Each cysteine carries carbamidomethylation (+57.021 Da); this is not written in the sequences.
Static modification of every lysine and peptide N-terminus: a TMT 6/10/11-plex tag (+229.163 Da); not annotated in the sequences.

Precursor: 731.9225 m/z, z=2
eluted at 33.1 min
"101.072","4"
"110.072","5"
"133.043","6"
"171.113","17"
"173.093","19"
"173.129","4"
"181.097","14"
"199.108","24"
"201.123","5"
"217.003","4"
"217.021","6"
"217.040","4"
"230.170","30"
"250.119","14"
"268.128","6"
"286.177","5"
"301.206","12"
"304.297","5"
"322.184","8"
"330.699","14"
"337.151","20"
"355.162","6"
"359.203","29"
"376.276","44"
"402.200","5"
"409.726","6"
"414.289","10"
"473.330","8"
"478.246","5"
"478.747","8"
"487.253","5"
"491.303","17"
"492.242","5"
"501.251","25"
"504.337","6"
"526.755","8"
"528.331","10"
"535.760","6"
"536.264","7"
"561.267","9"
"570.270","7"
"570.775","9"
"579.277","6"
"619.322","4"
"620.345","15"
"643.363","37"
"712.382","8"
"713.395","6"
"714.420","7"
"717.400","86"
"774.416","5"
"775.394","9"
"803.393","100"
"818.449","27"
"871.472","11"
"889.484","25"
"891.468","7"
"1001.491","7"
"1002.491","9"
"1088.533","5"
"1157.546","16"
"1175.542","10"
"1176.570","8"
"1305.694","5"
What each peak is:
- y1 +K, 376.276
- y2 +P, 473.330
- b1 +A, 301.206
- b2 +L, 414.289
- immonium C(cam), 133.043
- tag ion, 230.170
Ranking:
1) ALESLSCPK [0.90]
Mods: only the fixed ones
Monoisotopic mass: 1461.8267 Da
Precursor mass error: +2.6 ppm
Explained intensity: 13%
Bonds covered: 4 of 8
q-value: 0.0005
Source protein: GDH/6PGL endoplasmic bifunctional protein (H6pd, A6IUC4)
Position in protein: 85-93
Organism: Rattus norvegicus
Observed mass: 1461.830 Da
Order not shown by the fragments: E3-C7

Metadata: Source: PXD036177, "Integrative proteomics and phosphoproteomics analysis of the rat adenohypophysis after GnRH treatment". In terms of species, the sample is from Rattus norvegicus. Peptides were generated by digestion with trypsin. Run on Q Exactive HF, fragmented with HCD.